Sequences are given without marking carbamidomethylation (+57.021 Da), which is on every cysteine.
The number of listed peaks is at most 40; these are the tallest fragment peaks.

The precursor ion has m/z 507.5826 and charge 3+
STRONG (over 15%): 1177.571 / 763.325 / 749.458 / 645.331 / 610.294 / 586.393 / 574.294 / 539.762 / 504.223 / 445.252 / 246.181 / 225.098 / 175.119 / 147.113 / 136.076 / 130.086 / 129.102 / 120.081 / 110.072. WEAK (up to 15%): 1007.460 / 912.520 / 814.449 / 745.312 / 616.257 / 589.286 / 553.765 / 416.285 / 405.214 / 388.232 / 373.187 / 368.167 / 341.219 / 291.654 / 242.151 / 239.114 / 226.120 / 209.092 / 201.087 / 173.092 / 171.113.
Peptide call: DGKEGEFIAEGGGVR
Probability correct: 0.99
Modified residues: none
Calculated mass: 1519.7267 Da
Mass error: -0.5 ppm
Precursor neutral mass: 1519.726 Da
Specificity: one end was not made by the enzyme
Order not shown by the fragments: D1-E6, G12-V14
Interpreted peaks: 120.08 [Imm-F] | 175.12 [y1] | 388.23 [y4] | 445.25 [y5] | 574.29 [y6] | 616.26 [b6] | 645.33 [y7] | 745.31 [b7-H2O] | 763.33 [b7]

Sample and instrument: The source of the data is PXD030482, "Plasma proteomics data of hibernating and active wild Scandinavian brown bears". The analysed material came from Ursus arctos arctos. Experimental condition: material: blood plasma (EDTA); extract: 50K MWCO filter permeate. Cleavage enzyme: trypsin. These are HCD spectra acquired on Q Exactive HF.